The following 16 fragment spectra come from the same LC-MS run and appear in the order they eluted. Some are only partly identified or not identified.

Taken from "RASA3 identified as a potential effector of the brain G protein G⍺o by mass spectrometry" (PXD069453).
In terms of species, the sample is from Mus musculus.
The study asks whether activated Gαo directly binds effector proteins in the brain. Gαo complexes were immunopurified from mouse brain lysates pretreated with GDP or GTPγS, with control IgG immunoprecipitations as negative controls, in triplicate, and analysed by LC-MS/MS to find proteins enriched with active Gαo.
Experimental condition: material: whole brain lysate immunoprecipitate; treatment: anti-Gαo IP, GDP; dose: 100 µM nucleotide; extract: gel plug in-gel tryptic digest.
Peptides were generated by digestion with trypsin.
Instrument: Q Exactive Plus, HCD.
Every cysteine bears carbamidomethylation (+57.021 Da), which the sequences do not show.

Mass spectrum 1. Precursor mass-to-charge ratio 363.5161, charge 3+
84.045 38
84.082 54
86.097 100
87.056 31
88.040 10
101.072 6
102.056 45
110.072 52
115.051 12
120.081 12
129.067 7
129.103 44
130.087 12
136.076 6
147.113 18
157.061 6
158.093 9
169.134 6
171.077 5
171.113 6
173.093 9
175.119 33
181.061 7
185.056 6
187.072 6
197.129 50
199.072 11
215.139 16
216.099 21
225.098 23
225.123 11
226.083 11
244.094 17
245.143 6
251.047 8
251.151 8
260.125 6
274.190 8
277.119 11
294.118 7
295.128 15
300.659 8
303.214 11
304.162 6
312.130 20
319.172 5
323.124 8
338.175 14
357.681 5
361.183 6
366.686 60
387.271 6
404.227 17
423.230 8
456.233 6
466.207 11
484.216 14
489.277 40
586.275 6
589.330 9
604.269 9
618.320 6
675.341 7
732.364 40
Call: NEIGGEGERK [99%]
Matched peaks: 147.113 is y1; 303.214 is y2; 489.277 is y4; 245.143 is y4^2; 618.320 is y5; 675.341 is y6; 338.175 is y6^2; 732.364 is y7; 366.686 is y7^2; 423.230 is y8^2; 244.094 is b2; 129.103 is y1-H2O; 130.087 is y1-NH3; 300.659 is y5-H2O^2; 357.681 is y7-H2O^2; 226.083 is b2-H2O; 87.056 is a1; 216.099 is a2; 84.045 is imm(E-H2O); 84.082 is imm(K-NH3); 86.097 is imm(L/I); 102.056 is imm(E)

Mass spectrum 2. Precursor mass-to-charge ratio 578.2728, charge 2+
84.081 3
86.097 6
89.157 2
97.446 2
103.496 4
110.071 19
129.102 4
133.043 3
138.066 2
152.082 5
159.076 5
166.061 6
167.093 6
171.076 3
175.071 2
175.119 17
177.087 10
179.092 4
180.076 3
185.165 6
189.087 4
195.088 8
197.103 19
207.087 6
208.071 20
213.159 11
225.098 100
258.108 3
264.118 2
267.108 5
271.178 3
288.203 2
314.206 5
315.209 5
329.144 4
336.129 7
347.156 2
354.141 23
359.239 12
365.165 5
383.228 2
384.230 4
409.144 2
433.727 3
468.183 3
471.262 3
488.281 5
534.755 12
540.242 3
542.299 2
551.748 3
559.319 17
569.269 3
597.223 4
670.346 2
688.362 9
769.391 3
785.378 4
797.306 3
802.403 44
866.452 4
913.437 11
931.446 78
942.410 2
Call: SHENEAEALR [99%]
Matched peaks: 175.119 is y1; 288.203 is y2; 359.239 is y3; 488.281 is y4; 559.319 is y5; 688.362 is y6; 802.403 is y7; 931.446 is y8; 534.755 is y9^2; 225.098 is b2; 354.141 is b3; 468.183 is b4; 597.223 is b5; 797.306 is b7; 271.178 is y2-NH3; 670.346 is y6-H2O; 785.378 is y7-NH3; 913.437 is y8-H2O; 207.087 is b2-H2O; 336.129 is b3-H2O; 197.103 is a2; 569.269 is p-H2O^2; 267.108 is internal-HE; 86.097 is imm(L/I); 110.071 is imm(H)

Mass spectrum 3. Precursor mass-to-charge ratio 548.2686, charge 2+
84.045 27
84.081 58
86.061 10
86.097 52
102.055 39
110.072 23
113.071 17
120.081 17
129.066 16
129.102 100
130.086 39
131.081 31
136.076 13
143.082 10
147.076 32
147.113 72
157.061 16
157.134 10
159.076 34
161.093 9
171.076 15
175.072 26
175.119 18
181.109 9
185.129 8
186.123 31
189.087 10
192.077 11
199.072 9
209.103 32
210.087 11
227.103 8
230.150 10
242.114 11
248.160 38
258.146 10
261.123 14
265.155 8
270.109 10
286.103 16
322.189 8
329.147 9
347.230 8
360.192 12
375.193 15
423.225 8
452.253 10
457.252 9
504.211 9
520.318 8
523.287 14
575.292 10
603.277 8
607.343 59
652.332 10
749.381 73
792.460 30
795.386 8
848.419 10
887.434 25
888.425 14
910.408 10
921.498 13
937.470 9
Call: GTSTPEYNVK [99%]
Matched peaks: 147.113 is y1; 523.287 is y4; 652.332 is y5; 749.381 is y6; 375.193 is y6^2; 937.470 is y8; 159.076 is b2; 129.102 is y1-H2O; 130.086 is y1-NH3; 329.147 is b4-H2O; 131.081 is a2; 504.211 is internal-PEYN; 603.277 is internal-PEYNV; 84.045 is imm(E-H2O); 84.081 is imm(K-NH3); 102.055 is imm(E); 136.076 is imm(Y)

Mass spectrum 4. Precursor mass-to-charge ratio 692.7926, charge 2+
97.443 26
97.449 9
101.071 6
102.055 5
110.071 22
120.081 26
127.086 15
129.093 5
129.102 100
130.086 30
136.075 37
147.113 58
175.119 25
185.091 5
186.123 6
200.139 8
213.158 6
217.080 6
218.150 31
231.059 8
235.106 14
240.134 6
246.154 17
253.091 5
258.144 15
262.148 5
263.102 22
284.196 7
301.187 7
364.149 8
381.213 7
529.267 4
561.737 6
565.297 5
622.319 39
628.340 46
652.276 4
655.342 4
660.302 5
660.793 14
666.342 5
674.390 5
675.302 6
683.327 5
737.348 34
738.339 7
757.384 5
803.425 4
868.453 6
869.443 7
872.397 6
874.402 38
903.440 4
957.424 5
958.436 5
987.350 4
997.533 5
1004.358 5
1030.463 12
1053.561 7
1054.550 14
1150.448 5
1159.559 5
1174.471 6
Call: FDTM[Oxidation]HDGPSYAK [99%]
Matched peaks: 147.113 is y1; 218.150 is y2; 381.213 is y3; 565.297 is y5; 622.319 is y6; 737.348 is y7; 874.402 is y8; 263.102 is b2; 364.149 is b3; 129.102 is y1-H2O; 130.086 is y1-NH3; 200.139 is y2-H2O; 1174.471 is b11-CH4SO; 235.106 is a2; 660.793 is p-CH4SO^2; 185.091 is internal-PS; 217.080 is internal-DT; 253.091 is internal-HD; 110.071 is imm(H); 120.081 is imm(F); 136.075 is imm(Y)

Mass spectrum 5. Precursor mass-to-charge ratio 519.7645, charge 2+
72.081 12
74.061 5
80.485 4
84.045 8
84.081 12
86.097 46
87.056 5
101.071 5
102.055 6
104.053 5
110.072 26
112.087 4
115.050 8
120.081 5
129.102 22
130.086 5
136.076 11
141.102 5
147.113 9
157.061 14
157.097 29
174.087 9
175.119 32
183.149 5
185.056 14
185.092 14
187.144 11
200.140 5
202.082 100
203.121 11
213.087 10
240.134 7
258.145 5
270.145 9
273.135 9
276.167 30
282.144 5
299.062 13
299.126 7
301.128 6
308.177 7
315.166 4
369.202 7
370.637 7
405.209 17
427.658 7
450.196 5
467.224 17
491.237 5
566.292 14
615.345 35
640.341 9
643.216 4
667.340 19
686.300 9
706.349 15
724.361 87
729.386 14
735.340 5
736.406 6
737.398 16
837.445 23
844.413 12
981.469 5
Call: SNIGTVYER [99%]
Matched peaks: 175.119 is y1; 467.224 is y3; 566.292 is y4; 667.340 is y5; 724.361 is y6; 837.445 is y7; 202.082 is b2; 315.166 is b3; 450.196 is y3-NH3; 706.349 is y6-H2O; 185.056 is b2-NH3; 174.087 is a2; 240.134 is internal-GTV-H2O; 258.145 is internal-GTV; 72.081 is imm(V); 74.061 is imm(T); 84.045 is imm(E-H2O); 86.097 is imm(L/I); 87.056 is imm(N); 102.055 is imm(E); 112.087 is imm(R-NH3); 136.076 is imm(Y)

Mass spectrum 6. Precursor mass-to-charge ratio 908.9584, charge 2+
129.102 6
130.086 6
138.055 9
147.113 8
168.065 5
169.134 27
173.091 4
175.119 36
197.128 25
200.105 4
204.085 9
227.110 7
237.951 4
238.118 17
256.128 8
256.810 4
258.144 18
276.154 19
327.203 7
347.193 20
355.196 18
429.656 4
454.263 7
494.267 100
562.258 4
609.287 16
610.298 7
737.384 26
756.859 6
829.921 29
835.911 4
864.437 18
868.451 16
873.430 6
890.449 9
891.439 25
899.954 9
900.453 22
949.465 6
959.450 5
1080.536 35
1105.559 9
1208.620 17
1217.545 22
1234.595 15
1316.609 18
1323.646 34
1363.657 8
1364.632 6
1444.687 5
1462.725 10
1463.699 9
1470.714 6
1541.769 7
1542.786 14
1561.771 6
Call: ASPVVEERPDKDFAEK [99%]
Matched peaks: 147.113 is y1; 276.154 is y2; 347.193 is y3; 494.267 is y4; 609.287 is y5; 737.384 is y6; 949.465 is y8; 1105.559 is y9; 1234.595 is y10; 1363.657 is y11; 1462.725 is y12; 1561.771 is y13; 829.921 is y14^2; 873.430 is y15^2; 256.128 is b3; 355.196 is b4; 454.263 is b5; 868.451 is b8; 1080.536 is b10; 1208.620 is b11; 1323.646 is b12; 1470.714 is b13; 1541.769 is b14; 835.911 is b15^2; 129.102 is y1-H2O; 130.086 is y1-NH3; 258.144 is y2-H2O; 1444.687 is y12-H2O; 864.437 is y15-H2O^2; 238.118 is b3-H2O; 327.203 is a4; 899.954 is p-H2O^2; 900.453 is p-NH3^2; 169.134 is internal-PV-CO; 197.128 is internal-PV

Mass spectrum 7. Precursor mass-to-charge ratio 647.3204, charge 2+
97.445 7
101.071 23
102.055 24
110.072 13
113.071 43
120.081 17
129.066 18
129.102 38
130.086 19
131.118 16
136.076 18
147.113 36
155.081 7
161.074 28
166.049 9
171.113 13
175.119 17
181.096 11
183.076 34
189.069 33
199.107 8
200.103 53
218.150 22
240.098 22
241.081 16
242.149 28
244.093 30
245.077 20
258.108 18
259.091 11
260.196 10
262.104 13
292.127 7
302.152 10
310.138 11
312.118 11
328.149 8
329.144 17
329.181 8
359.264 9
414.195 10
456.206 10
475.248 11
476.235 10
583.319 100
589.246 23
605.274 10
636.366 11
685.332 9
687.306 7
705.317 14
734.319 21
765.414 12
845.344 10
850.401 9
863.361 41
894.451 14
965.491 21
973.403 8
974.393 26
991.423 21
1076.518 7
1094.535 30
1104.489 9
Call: AQEAEENYVIK [99%]
Matched peaks: 147.113 is y1; 260.196 is y2; 359.264 is y3; 636.366 is y5; 765.414 is y6; 894.451 is y7; 965.491 is y8; 1094.535 is y9; 200.103 is b2; 329.144 is b3; 129.102 is y1-H2O; 130.086 is y1-NH3; 1076.518 is y9-H2O; 183.076 is b2-NH3; 312.118 is b3-NH3; 101.071 is imm(Q); 102.055 is imm(E); 136.076 is imm(Y)

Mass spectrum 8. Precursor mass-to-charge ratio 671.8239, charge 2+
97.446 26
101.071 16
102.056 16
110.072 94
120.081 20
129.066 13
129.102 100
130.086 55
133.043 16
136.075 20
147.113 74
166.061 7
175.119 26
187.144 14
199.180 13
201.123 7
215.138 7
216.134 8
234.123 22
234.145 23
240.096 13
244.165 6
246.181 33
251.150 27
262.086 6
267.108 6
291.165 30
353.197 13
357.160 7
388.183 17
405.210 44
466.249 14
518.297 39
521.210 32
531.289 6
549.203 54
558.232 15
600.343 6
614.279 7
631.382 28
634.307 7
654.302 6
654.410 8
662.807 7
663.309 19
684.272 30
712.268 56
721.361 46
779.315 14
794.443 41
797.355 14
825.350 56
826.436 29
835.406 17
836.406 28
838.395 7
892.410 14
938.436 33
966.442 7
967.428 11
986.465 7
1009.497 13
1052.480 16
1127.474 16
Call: [Gln->pyro-Glu]-QQGDHYILNGSK [99%]
Matched peaks: 147.113 is y1; 234.145 is y2; 291.165 is y3; 405.210 is y4; 518.297 is y5; 631.382 is y6; 794.443 is y7; 466.249 is y8^2; 240.096 is b2; 549.203 is b5; 712.268 is b6; 825.350 is b7; 938.436 is b8; 1052.480 is b9; 129.102 is y1-H2O; 130.086 is y1-NH3; 216.134 is y2-H2O; 388.183 is y4-NH3; 521.210 is a5; 684.272 is a6; 797.355 is a7; 662.807 is p-H2O^2; 663.309 is p-NH3^2; 101.071 is imm(Q); 110.072 is imm(H); 136.075 is imm(Y)

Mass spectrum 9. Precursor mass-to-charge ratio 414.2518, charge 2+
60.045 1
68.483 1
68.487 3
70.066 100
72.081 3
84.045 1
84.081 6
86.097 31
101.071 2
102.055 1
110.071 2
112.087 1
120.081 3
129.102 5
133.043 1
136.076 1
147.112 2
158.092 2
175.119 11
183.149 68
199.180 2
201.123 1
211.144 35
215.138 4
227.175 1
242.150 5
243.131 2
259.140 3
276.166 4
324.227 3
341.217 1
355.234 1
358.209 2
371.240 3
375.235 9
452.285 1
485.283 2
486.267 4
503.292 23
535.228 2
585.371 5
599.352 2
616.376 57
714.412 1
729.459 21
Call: LETLPVR [50%]; else LEPLLSR [15%]; else anything else [35%]
The fragments do not clearly separate these candidates.
Matched peaks (first sequence): 175.119 is y1; 371.240 is y3; 585.371 is y5; 714.412 is y6; 243.131 is b2; 158.092 is y1-NH3; 215.138 is a2; 70.066 is imm(P); 72.081 is imm(V); 84.045 is imm(E-H2O); 86.097 is imm(L/I); 102.055 is imm(E); 112.087 is imm(R-NH3)

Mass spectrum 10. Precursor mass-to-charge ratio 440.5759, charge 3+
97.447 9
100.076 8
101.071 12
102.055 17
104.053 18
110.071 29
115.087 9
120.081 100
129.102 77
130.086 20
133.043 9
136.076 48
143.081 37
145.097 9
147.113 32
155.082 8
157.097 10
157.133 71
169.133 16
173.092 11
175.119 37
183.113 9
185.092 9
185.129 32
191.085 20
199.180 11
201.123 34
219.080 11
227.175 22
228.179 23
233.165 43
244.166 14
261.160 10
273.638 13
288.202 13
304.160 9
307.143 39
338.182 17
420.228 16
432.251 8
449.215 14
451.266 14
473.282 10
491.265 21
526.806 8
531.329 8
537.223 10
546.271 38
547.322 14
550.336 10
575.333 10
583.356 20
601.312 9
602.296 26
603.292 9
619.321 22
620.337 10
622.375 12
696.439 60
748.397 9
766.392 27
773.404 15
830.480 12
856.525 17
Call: KATVFLNPAACK [90%]
Matched peaks: 147.113 is y1; 307.143 is y2; 449.215 is y4; 546.271 is y5; 273.638 is y5^2; 773.404 is y7; 547.322 is b5; 129.102 is y1-H2O; 130.086 is y1-NH3; 183.113 is b2-NH3; 120.081 is imm(F); 133.043 is imm(C(cam))

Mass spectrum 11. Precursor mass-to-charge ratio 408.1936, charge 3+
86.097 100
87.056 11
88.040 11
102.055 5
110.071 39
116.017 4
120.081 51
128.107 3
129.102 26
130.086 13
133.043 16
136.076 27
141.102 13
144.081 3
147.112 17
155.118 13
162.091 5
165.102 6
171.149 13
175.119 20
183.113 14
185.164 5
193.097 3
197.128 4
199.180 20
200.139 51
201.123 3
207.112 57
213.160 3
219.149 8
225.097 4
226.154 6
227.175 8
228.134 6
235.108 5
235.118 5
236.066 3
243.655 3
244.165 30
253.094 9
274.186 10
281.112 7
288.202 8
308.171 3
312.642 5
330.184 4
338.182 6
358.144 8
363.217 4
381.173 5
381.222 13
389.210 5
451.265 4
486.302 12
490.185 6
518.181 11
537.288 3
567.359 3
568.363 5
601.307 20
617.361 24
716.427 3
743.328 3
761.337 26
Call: NISFCGYHPK [99%]
Matched peaks: 147.112 is y1; 244.165 is y2; 381.222 is y3; 601.307 is y5; 761.337 is y6; 381.173 is y6^2; 228.134 is b2; 129.102 is y1-H2O; 130.086 is y1-NH3; 226.154 is y2-H2O; 87.056 is a1; 200.139 is a2; 183.113 is internal-IS-H2O; 201.123 is internal-IS; 207.112 is internal-SF-CO; 235.108 is internal-SF; 235.118 is internal-HP; 518.181 is internal-CGYH; 86.097 is imm(L/I); 110.071 is imm(H); 120.081 is imm(F); 133.043 is imm(C(cam)); 136.076 is imm(Y)

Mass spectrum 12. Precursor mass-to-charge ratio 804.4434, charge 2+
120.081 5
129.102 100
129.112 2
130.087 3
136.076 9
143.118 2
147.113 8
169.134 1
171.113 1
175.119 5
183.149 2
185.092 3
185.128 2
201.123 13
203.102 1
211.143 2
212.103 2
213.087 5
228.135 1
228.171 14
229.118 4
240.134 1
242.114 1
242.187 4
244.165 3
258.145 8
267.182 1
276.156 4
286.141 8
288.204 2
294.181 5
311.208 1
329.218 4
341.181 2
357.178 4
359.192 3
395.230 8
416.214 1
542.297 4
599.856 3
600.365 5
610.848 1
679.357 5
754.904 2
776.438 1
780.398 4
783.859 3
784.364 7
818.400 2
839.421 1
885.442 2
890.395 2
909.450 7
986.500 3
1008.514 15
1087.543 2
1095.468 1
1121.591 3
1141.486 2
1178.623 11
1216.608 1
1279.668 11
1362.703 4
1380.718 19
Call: VKTTGIVETHFTFK [99%]
Matched peaks: 147.113 is y1; 294.181 is y2; 395.230 is y3; 542.297 is y4; 679.357 is y5; 780.398 is y6; 909.450 is y7; 1008.514 is y8; 1121.591 is y9; 1178.623 is y10; 1279.668 is y11; 1380.718 is y12; 754.904 is y13^2; 228.171 is b2; 329.218 is b3; 600.365 is b6; 129.102 is y1-H2O; 130.087 is y1-NH3; 1362.703 is y12-H2O; 211.143 is b2-NH3; 311.208 is b3-H2O; 120.081 is imm(F)

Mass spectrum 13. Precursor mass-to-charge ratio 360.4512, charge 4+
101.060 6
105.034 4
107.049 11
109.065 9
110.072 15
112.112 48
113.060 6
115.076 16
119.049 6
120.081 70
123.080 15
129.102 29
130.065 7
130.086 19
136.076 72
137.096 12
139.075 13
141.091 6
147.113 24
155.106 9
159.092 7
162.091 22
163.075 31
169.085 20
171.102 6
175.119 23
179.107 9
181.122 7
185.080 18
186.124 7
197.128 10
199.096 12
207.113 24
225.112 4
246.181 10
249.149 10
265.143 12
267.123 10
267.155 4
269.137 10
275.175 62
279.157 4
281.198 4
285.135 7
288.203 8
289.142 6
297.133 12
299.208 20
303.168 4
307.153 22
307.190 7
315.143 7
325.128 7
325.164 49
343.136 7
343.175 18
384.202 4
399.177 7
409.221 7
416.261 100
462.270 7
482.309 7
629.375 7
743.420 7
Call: KGIYSFNFHVVK [99%]
Matched peaks: 147.113 is y1; 246.181 is y2; 482.309 is y4; 629.375 is y5; 743.420 is y6; 186.124 is b2; 299.208 is b3; 462.270 is b4; 129.102 is y1-H2O; 130.086 is y1-NH3; 281.198 is b3-H2O; 384.202 is internal-FHV; 399.177 is internal-NFH; 110.072 is imm(H); 120.081 is imm(F); 136.076 is imm(Y)

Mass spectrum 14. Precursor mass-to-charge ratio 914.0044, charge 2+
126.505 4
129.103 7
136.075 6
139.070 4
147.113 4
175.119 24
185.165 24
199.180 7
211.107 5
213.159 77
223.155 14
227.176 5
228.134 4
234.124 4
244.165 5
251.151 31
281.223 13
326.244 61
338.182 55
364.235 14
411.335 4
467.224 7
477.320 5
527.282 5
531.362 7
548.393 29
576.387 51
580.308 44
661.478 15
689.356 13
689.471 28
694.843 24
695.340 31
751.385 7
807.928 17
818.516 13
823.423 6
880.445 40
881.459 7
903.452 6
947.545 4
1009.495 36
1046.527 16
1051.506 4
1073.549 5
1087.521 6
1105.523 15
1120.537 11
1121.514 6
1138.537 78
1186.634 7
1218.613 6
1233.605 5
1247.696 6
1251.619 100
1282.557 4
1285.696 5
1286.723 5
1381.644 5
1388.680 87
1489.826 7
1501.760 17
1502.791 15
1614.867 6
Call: VLLLHLEEGKDLEYR [99%]
Matched peaks: 175.119 is y1; 338.182 is y2; 467.224 is y3; 580.308 is y4; 695.340 is y5; 823.423 is y6; 880.445 is y7; 1009.495 is y8; 1138.537 is y9; 1251.619 is y10; 1388.680 is y11; 694.843 is y11^2; 1501.760 is y12; 751.385 is y12^2; 807.928 is y13^2; 213.159 is b2; 326.244 is b3; 576.387 is b5; 689.471 is b6; 818.516 is b7; 1247.696 is b11; 1489.826 is b13; 1121.514 is y9-NH3; 1233.605 is y10-H2O; 185.165 is a2; 548.393 is a5; 661.478 is a6; 199.180 is internal-LL-CO; 223.155 is internal-LH-CO; 227.176 is internal-LL; 251.151 is internal-LH; 364.235 is internal-LLH; 477.320 is internal-LLLH; 136.075 is imm(Y)

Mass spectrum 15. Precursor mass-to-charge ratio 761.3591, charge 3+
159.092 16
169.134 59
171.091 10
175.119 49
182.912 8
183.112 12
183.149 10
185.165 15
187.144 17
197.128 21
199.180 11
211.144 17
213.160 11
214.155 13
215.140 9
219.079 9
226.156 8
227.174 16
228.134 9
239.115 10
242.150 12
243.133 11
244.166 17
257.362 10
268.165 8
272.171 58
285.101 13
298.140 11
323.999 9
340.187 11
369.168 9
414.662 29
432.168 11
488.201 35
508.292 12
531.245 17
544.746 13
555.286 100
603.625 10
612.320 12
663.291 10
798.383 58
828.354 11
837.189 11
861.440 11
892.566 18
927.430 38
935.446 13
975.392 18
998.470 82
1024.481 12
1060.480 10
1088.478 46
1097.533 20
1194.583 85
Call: M[Oxidation]HFVHCFLPVAEGWPGEPR [99%]
Matched peaks: 175.119 is y1; 272.171 is y2; 555.286 is y5; 798.383 is y7; 927.430 is y8; 998.470 is y9; 1097.533 is y10; 1194.583 is y11; 285.101 is b2; 432.168 is b3; 414.662 is b6^2; 975.392 is b7; 488.201 is b7^2; 1088.478 is b8; 544.746 is b8^2; 1024.481 is b8-CH4SO; 1060.480 is a8; 169.134 is internal-PV-CO; 183.149 is internal-LP-CO; 197.128 is internal-PV; 211.144 is internal-LP; 268.165 is internal-PVA; 159.092 is imm(W)

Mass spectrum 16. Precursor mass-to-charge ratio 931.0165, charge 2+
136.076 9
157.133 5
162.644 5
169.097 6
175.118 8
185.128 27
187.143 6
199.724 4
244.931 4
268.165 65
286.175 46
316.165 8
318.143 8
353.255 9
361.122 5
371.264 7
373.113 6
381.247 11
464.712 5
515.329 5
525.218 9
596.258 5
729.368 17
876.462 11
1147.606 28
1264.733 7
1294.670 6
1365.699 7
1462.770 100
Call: IATIPAFGTIMETVIQR [99%]
Matched peaks: 175.118 is y1; 515.329 is y4; 876.462 is y7; 1147.606 is y10; 1294.670 is y11; 1365.699 is y12; 1462.770 is y13; 185.128 is b2; 286.175 is b3; 268.165 is b3-H2O; 381.247 is b4-H2O; 157.133 is a2; 169.097 is internal-PA; 316.165 is internal-PAF